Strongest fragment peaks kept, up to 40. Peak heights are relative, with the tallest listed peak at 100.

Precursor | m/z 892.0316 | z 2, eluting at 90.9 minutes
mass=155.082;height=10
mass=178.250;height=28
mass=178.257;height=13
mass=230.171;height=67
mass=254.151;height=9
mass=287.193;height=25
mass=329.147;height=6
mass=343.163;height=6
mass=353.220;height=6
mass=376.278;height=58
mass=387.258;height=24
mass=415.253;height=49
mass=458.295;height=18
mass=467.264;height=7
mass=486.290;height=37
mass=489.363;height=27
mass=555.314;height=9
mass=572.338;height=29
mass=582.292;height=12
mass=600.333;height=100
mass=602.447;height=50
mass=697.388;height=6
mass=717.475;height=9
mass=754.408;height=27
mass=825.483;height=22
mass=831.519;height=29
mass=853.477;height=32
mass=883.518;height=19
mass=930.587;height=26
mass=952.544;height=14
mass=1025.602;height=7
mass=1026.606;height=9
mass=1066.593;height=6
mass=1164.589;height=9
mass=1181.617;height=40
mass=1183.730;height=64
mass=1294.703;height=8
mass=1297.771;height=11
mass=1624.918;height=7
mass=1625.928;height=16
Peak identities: 376.278 is y1; 489.363 is y2; 602.447 is y3; 717.475 is y4; 831.519 is y5; 930.587 is y6; 1183.730 is y9; 1297.771 is y10; 287.193 is b1; 415.253 is b2; 486.290 is b3; 600.333 is b4; 697.388 is b5; 754.408 is b6; 853.477 is b7; 952.544 is b8; 1066.593 is b9; 1181.617 is b10; 1294.703 is b11; 1164.589 is b10-NH3; 387.258 is a2; 458.295 is a3; 572.338 is a4; 825.483 is a7; 883.518 is precursor-NH3^2+; 155.082 is internal PG; 254.151 is internal PGV; 329.147 is internal VND; 343.163 is internal NDL; 353.220 is internal PGVV; 467.264 is internal PGVVN; 582.292 is internal PGVVND; 230.171 is tag ion
Hits:
- (+229.16)-GQANPGVVNDLLK(+229.16) | almost certain, 99%
Molecular formula: C73[13C]8H137N19[15N]2O23
Explained intensity: 91%
Bond coverage: 12 of 12
From protein: Aspartyl/glutamyl-tRNA(Asn/Gln) amidotransferase subunit B (gatB, B8FP47)
Taxon: Desulfitobacterium hafniense
Residues whose order the peaks leave open: none

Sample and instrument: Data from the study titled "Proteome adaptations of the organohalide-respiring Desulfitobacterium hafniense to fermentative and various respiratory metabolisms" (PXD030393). Sample organism: Desulfitobacterium hafniense DCB-2. The sample: strain: DCB-2; material: cells; extract: OFF-Gel peptide fraction; fraction: 04. Enzyme: trypsin. Mass spectrometer: Orbitrap Fusion Lumos. Fragmentation method: HCD.